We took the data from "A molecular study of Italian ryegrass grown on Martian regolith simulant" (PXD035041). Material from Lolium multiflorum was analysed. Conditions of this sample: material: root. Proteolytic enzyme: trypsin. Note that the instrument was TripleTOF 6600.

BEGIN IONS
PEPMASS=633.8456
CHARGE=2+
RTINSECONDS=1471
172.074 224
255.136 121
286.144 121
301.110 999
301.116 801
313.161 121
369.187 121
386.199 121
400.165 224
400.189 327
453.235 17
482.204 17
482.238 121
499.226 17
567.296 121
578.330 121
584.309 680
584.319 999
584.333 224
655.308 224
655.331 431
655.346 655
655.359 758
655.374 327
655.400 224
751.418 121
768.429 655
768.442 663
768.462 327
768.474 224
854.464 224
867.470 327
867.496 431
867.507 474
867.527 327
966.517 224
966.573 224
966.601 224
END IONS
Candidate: NGEVVLAPTNPR [secure, 99%]
Mods: none; Calculated monoisotopic mass: 1265.6728 Da; Explained intensity: 40%; Cleavages seen: 6 of 11; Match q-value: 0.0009; Neutral mass: 1265.677 Da; Order taken from the database: N1-G2, P8-R12
Labelled peaks:
- 584.319: y5
- 655.346: y6
- 768.442: y7
- 867.507: y8
- 966.573: y9
- 172.074: b2
- 301.116: b3
- 400.189: b4
- 369.187: y3-NH3
- 567.296: y5-NH3
- 751.418: y7-NH3
- 482.238: b5-NH3
- 286.144: internal GEV